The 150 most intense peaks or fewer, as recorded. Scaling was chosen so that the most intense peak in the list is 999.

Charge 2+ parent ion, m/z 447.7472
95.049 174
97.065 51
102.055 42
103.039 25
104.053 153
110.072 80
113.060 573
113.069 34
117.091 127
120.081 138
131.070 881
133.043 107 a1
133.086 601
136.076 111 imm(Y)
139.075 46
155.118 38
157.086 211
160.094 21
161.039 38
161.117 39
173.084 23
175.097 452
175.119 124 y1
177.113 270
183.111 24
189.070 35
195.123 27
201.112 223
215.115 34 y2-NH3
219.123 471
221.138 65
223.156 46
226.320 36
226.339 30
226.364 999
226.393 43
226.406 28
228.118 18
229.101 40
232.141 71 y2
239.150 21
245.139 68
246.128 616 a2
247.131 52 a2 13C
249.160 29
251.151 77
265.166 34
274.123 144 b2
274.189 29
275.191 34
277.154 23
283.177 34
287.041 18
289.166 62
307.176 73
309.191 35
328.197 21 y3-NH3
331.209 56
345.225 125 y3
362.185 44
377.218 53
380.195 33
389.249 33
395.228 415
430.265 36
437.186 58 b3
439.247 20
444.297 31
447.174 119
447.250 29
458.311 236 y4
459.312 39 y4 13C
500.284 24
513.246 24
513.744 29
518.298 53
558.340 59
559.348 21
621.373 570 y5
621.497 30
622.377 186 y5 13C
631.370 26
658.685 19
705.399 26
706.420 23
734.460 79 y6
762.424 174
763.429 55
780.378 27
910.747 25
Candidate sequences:
1) C(+57.02)LYLIGR - 0.99
Mods: carbamidomethylation on C1; Calculated mass: 893.4793 Da; Matched intensity: 24%; Bonds covered: 6 of 6; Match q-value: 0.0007; Neutral mass: 893.480 Da

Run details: Sample: Homo sapiens. Recorded for this sample: strain: MCF7; material: cells; extract: pan-14-3-3 immunoprecipitation. Digestion of the proteins employed trypsin. Which instrument and fragmentation? Orbitrap Exploris 480 and HCD.